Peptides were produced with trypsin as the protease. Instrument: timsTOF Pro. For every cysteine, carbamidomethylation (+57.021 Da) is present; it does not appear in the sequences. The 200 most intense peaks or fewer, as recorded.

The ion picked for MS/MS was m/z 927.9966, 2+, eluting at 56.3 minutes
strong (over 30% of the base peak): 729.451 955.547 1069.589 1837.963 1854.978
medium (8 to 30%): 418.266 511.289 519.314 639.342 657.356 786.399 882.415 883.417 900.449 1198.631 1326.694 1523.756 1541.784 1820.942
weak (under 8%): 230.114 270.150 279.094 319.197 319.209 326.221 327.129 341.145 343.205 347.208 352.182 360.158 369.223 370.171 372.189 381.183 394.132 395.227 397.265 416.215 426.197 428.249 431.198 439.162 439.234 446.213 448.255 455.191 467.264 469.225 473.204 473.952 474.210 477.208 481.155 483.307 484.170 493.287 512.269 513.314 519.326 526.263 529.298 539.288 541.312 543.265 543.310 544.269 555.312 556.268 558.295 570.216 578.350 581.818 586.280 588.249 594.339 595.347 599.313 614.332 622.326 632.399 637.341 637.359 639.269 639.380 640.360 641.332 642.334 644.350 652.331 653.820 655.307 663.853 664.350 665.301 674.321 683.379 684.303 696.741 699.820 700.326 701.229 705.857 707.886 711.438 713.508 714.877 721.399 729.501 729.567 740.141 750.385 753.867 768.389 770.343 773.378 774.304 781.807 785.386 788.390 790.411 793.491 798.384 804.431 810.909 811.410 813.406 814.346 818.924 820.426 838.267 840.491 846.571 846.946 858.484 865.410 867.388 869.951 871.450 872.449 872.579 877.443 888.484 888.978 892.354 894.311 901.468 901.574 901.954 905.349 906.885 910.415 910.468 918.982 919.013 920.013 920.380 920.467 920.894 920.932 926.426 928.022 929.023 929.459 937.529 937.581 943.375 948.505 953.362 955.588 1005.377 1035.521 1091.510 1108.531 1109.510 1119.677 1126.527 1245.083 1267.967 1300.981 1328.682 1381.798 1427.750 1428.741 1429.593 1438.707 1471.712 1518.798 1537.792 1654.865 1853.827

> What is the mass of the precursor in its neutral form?
1853.979 Da, found by subtracting 1.00728 from the m/z and multiplying the difference by 2.

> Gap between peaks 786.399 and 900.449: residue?
With a residue mass of 114.043, asparagine (N) matches the gap of 114.050.

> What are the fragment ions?
319.197 y3 | 418.266 y4 | 519.314 y5 | 632.399 y6 | 729.451 y7 | 955.547 y9 | 1069.589 y10 | 1198.631 y11 | 1326.694 y12 | 663.853 y12++ | 1427.750 y13 | 1541.784 y14 | 1654.865 y15 | 871.450 y16++ | 428.249 b4 | 529.298 b5 | 657.356 b6 | 786.399 b7 | 900.449 b8 | 1126.527 b10 | 711.438 y7-H2O | 937.529 y9-H2O | 705.857 y13-NH3++ | 1523.756 y14-H2O | 818.924 y15-H2O++ | 511.289 b5-H2O | 512.269 b5-NH3 | 639.342 b6-H2O | 768.389 b7-H2O | 1108.531 b10-H2O | 1109.510 b10-NH3 | 872.449 a8 | 918.982 precursor-H2O++ | 1854.978 precursor | 230.114 internal-TQ | 341.145 internal-ENP | 416.215 internal-SINT | 637.359 internal-PEPLTV | 664.350 y12++ isotope

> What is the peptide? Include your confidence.
LSINTQENPEPLTVTAK [firm, 99%]

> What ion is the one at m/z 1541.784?
The peak at m/z 1541.784 belongs to y14, i.e. the last 14 residues (NTQENPEPLTVTAK), charge 1+.

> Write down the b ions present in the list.
b4, b5, b6, b7, b8 and b10.

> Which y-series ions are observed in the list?
y3, y4, y5, y6, y7, y9, y10, y11, y12, y13, y14, y15 and y16.

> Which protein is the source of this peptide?
Complement C3-like (LOC116042833, A0A8C9X3F2, Sander lucioperca), residues 417 to 433.